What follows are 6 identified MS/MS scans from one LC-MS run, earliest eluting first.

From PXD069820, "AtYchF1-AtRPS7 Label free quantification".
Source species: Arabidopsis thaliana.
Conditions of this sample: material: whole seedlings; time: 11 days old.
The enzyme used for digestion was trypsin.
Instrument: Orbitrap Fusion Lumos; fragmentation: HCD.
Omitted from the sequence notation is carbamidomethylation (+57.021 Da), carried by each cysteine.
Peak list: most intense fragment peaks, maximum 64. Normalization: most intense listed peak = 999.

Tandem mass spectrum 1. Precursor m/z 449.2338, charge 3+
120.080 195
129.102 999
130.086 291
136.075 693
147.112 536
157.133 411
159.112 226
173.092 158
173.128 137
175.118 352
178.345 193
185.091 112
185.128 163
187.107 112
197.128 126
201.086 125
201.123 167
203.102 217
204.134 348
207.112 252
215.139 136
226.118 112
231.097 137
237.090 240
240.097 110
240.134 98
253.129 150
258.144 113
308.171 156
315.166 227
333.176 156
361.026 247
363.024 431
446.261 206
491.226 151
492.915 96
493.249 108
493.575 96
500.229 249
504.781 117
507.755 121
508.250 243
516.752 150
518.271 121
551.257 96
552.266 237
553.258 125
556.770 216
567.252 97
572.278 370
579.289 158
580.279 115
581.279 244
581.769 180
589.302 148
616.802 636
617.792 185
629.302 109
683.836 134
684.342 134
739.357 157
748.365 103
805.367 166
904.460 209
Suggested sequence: LAEQEEKELEK [90%]
Mods: none
Calculated monoisotopic mass: 1344.6773 Da
Error: +1.7 ppm
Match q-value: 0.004
Neutral mass: 1344.680 Da
Residues whose order the peaks leave open: E3-Q4, E5-E10
Fragment ions:
129.102: y1-H2O+
130.086: y1-NH3+
147.112: y1+
157.133: a2+
185.128: b2+
258.144: y2-H2O+
507.755: y8-H2O++
508.250: y8-NH3++
553.258: b5-H2O+
572.278: y9-H2O++
581.279: y9++
616.802: y10++
904.460: y7+

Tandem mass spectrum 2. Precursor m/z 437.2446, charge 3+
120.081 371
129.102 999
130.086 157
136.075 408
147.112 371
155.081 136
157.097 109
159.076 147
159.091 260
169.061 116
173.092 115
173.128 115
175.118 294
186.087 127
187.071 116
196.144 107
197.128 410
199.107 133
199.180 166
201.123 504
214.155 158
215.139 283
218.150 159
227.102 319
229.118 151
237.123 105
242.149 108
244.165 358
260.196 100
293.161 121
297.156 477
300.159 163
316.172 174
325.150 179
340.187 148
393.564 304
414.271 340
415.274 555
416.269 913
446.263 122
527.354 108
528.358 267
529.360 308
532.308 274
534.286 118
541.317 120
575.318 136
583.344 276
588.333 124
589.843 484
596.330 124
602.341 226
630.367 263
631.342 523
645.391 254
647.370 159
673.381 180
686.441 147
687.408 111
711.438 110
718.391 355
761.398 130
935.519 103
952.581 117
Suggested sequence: MPEIQKPELPK [90%]
Mods: none
Calculated monoisotopic mass: 1308.7112 Da
Error: +0.6 ppm
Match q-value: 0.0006
Neutral mass: 1308.712 Da
Residues whose order the peaks leave open: I4-Q5, P7-L9
Fragment ions:
129.102: y1-H2O+
130.086: y1-NH3+
147.112: y1+
244.165: y2+
393.564: y10+++
532.308: y9-H2O++
541.317: y9++
583.344: y5+
589.843: y10++
711.438: y6+
952.581: y8+

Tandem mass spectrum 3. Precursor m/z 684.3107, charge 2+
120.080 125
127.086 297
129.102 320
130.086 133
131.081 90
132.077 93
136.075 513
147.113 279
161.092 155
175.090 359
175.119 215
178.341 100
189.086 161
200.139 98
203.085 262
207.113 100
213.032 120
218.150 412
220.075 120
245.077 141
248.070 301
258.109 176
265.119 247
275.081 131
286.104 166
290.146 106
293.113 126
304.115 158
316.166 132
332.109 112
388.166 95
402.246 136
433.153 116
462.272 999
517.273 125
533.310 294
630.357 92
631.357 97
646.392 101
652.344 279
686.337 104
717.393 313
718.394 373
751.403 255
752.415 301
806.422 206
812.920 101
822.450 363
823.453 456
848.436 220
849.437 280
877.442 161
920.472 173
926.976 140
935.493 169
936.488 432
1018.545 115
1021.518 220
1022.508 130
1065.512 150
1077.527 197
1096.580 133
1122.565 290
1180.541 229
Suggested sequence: TSDESMSIDNLR [90%]
Mods: none
Calculated monoisotopic mass: 1366.6035 Da
Error: +2.5 ppm
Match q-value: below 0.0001
Neutral mass: 1366.607 Da
Residues whose order the peaks leave open: T1-S2, N10-L11
Fragment ions:
161.092: a2+
175.119: y1+
189.086: b2+
286.104: b3-H2O+
304.115: b3+
402.246: y3+
433.153: b4+
517.273: y4+
630.357: y5+
717.393: y6+
848.436: y7+

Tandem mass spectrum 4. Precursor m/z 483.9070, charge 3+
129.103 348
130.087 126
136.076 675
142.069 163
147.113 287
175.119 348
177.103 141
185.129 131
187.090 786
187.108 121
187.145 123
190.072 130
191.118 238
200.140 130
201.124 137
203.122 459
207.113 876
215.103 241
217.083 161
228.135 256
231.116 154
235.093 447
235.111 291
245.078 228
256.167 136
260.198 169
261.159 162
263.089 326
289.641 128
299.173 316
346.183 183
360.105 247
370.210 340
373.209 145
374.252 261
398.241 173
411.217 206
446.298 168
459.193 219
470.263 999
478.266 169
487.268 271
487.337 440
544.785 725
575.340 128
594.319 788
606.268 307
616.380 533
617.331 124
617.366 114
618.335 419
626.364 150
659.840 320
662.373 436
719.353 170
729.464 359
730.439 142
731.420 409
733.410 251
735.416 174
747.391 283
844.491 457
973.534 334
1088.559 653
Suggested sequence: MMVDEDLELAKR [99%]
Mods: none
Calculated monoisotopic mass: 1448.7003 Da
Error: -0.8 ppm
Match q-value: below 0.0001
Neutral mass: 1448.699 Da
Residues whose order the peaks leave open: A10-K11
Fragment ions:
175.119: y1+
235.093: a2+
245.078: b2-H2O+
263.089: b2+
360.105: internal-DED
374.252: y3+
478.266: y8-H2O++
487.268: y8++
487.337: y4+
544.785: y9++
594.319: y10++
616.380: y5+
659.840: y11++
729.464: y6+
844.491: y7+
973.534: y8+
1088.559: y9+
Apparently also in the isolation window: SYHAFLASESVIK/3 at m/z 484.59, with y1+ 147.113, y2+ 260.198, y4+ 446.298, y5+ 575.340, b5+ 606.268, y6+ 662.373, b6+ 719.353, y7+ 733.410

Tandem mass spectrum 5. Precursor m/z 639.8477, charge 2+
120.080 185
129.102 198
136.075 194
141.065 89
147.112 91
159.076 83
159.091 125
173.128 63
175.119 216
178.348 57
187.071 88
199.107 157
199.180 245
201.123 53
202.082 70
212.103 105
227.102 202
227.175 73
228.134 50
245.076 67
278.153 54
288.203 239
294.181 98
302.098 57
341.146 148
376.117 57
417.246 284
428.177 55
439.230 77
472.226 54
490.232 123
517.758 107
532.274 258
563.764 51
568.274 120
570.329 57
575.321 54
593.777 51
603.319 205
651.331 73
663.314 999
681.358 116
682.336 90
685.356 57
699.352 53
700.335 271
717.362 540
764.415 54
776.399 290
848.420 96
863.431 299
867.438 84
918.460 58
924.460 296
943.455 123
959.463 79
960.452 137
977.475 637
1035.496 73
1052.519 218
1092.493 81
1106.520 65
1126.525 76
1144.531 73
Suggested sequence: LIQGWIETYR [99%]
Mods: none
Calculated monoisotopic mass: 1277.6768 Da
Error: +3.1 ppm
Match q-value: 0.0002
Neutral mass: 1277.681 Da
Residues whose order the peaks leave open: T8-Y9
Fragment ions:
136.075: Y immonium
159.091: W immonium
175.119: y1+
199.180: a2+
227.175: b2+
439.230: y3+
517.758: y8-H2O++
568.274: y4+
681.358: y5+
867.438: y6+
924.460: y7+
1035.496: y8-NH3+
1052.519: y8+
Apparently also in the isolation window: ADDEYDYLFK/2 at m/z 639.78, with y1+ 147.112, b2+ 187.071, y2+ 294.181, b3+ 302.098, y4+ 570.329, y5+ 685.356, y6+ 848.420, y8+ 1092.493

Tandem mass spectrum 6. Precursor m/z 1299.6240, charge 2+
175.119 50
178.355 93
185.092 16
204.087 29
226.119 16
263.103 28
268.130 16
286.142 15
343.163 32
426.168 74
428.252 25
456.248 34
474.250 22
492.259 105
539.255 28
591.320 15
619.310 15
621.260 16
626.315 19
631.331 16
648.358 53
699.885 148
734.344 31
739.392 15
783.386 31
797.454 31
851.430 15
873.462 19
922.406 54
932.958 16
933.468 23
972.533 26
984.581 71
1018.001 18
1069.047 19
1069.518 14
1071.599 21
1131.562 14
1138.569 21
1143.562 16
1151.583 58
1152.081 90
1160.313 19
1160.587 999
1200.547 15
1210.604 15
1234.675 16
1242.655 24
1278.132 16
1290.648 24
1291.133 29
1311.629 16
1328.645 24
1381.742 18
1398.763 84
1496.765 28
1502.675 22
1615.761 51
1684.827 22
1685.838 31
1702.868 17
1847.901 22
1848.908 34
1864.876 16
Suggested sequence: YDPSTGIYGMDFYVVLERPGYR [90%]
Mods: none
Calculated monoisotopic mass: 2597.2261 Da
Error: +2.8 ppm
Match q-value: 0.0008
Neutral mass: 2597.233 Da
Residues whose order the peaks leave open: Y1-D2, P3-T5, G9-D11, F12-E17, P19-Y21
Fragment ions:
175.119: y1+
185.092: internal-PS
263.103: internal-DF
268.130: internal-PST-H2O
286.142: internal-PST
343.163: internal-PSTG
426.168: internal-DFY
456.248: internal-PSTGI
474.250: y4-H2O+
492.259: y4+
619.310: internal-PSTGIY
621.260: b6+
631.331: y5-NH3+
648.358: y5+
699.885: y11++
734.344: b7+
851.430: y14++
873.462: y7-NH3+
932.958: y15++
933.468: y15++ 13C
972.533: y8-NH3+
1018.001: y17++
1071.599: y9-NH3+
1151.583: y20-H2O++
1152.081: y20-NH3++
1160.587: y20++
1234.675: y10-NH3+
1291.133: parent-NH3++
1381.742: y11-NH3+
1398.763: y11+
1496.765: y12-NH3+
1684.827: y14-NH3+
1685.838: y14-NH3+ 13C
1847.901: y15-NH3+
1848.908: y15-NH3+ 13C
1864.876: y15+